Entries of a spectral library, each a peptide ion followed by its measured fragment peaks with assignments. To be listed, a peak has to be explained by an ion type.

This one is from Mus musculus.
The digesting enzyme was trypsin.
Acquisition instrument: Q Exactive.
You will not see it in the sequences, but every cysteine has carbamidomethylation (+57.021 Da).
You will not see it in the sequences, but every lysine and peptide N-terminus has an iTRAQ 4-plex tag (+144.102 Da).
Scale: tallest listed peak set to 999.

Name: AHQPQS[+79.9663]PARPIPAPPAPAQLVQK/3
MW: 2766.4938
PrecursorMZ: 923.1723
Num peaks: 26
101.071 359 immonium Q
110.072 955 immonium H
112.087 176 immonium R-NH3
141.102 99 internal PA-CO
145.109 673 whole tag
169.097 201 internal PA
216.146 92 b1
266.125 354 internal HQ
266.150 232 internal PAP
291.215 999 y1
297.156 204 internal PAQ
353.205 530 b2
401.261 176 y2-H2O
402.247 528 y2-NH3
410.241 196 internal PAQL
419.274 349 y2
481.265 986 b3
518.341 425 y3
596.862 276 y10 2+
631.425 173 y4
775.396 90 b6-H3PO4
927.577 387 y7
982.578 149 y18-H3PO4 2+
1095.141 282 y20-H3PO4 2+
1095.643 438 y20-H3PO4 2+ M+1
1192.719 321 y10
Estimated confidence: confident

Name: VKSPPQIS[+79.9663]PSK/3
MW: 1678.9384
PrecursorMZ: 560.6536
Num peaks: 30
145.109 518 whole tag
157.097 120 internal SP-CO
167.082 234 internal SP-H2O
185.092 143 internal SP
195.113 161 internal PP
226.119 182 internal PQ
238.154 136 y3 2+
258.691 136 b2 2+
272.665 134 y4-H3PO4 2+
291.215 861 y1
293.202 286 b3-H2O 2+
302.208 395 b3 2+
323.171 186 internal PPQ
341.729 527 b4-H2O 2+
350.734 999 b4 2+
360.236 217 y2-H2O
378.248 561 y2
454.283 209 b6-H2O 2+
463.290 893 b6 2+
475.300 966 y3
490.290 184 y8-H3PO4 2+
516.374 135 b2
527.996 202 precursor-H3PO4 3+
544.322 451 y4-H3PO4
554.342 174 b8-H3PO4 2+
585.397 393 b3-H2O
603.406 237 b3
657.406 552 y5-H3PO4
882.515 216 y7-H3PO4
925.571 223 b6
Estimated confidence: confident

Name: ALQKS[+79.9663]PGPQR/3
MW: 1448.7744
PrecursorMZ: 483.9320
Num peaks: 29
101.071 78 immonium Q
112.087 145 immonium R-NH3
127.087 47 internal PG-CO
145.109 267 whole tag
155.081 61 internal PG
158.093 88 y1-NH3
175.119 695 y1
188.151 163 a1
216.145 240 b1
226.118 128 internal PQ
286.151 52 y2-NH3
329.230 101 b2
365.246 211 b4 2+
383.203 108 y3-NH3
399.757 635 b5-H3PO4 2+
400.230 93 y3
429.295 92 a3
440.225 53 y4-NH3
448.266 110 y7-H3PO4 2+
451.273 999 precursor-H3PO4 3+
457.249 67 y4
476.795 332 b7-H3PO4 2+
512.295 132 y8-H3PO4 2+
537.279 106 y5-NH3
554.305 857 y5
568.837 297 y9-H3PO4 2+
589.351 42 b9-H3PO4 2+
623.326 215 y6-H3PO4
895.523 49 y7-H3PO4
Estimated confidence: confident

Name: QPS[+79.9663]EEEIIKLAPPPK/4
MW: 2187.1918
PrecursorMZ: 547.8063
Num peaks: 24
102.055 258 immonium E
145.109 254 whole tag
195.113 73 internal PP
243.164 262 y3 2+
273.167 460 b1
291.215 559 y1
291.691 201 y4 2+
386.290 149 internal IK
388.267 999 y2
457.326 55 internal KLA
485.321 740 y3
499.373 153 internal IIK
519.849 45 y7 2+
568.285 194 b4-H3PO4
582.374 444 y4
628.419 61 internal EIIK
662.872 369 b9-H3PO4 2+
697.331 152 b5-H3PO4
711.860 62 b9 2+
754.933 63 b11-H3PO4 2+
795.305 58 b5
826.369 329 b6-H3PO4
924.345 52 b6
939.452 71 b7-H3PO4
Estimated confidence: confident

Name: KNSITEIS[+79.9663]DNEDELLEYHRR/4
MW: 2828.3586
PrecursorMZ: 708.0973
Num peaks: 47
102.055 251 immonium E
110.072 303 immonium H
112.087 61 immonium R-NH3
145.109 47 whole tag
175.119 624 y1
203.103 125 internal TE-CO
231.097 143 internal TE
245.077 59 internal ED
266.178 147 b2 2+
300.689 523 b3-H2O 2+
309.694 999 b3 2+
316.175 174 y4 2+
357.232 183 b4-H2O 2+
366.237 161 b4 2+
407.755 447 b5-H2O 2+
416.759 179 b5 2+
437.239 71 y6 2+
451.253 69 y3-NH3
468.281 49 y3
472.275 51 b6-H2O 2+
481.283 470 b6 2+
493.781 122 y7 2+
531.351 54 b2
549.297 64 y8-H2O 2+
558.302 389 y8 2+
590.386 62 a3
600.372 221 b3-H2O
607.301 108 y9-NH3 2+
614.316 141 y4-NH3
615.814 136 y9 2+
618.382 146 b3
629.850 53 b9-H3PO4 2+
630.351 53 b9-H3PO4 2+ M+1
631.344 53 y4
680.335 121 y10 2+
728.844 55 y11-NH3 2+
731.463 124 b4
737.359 455 y11 2+
743.358 196 y5-NH3
794.867 118 y12 2+
814.503 69 b5-H2O
829.380 183 y13-H3PO4 2+
829.882 329 y13-H3PO4 2+ M+1
856.439 122 y6-NH3
885.922 155 y14-H3PO4 2+
961.555 116 b6
1000.969 343 y16-H3PO4 2+
Estimated confidence: confident

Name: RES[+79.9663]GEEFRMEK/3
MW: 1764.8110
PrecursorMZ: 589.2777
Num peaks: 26
102.055 67 immonium E
104.053 34 immonium M
112.087 116 immonium R-NH3
120.081 221 immonium F
145.109 216 whole tag
291.214 312 y1
301.211 25 b1
354.204 26 y4 2+
402.247 132 y2-H2O
407.695 68 b6-H3PO4 2+
420.258 174 y2
427.738 672 y5 2+
430.253 60 b2
483.254 27 y6-H2O 2+
492.261 110 y6 2+
499.274 99 b3-H3PO4
551.298 220 y3
556.619 999 precursor-H3PO4 3+
559.279 34 b8-H3PO4 2+
585.291 63 y8 2+
619.802 93 y9-H3PO4 2+
684.322 101 y10-H3PO4 2+
684.823 106 y10-H3PO4 2+ M+1
689.316 67 b10-H3PO4 2+
690.375 69 y4-NH3
814.381 143 b6-H3PO4
Estimated confidence: confident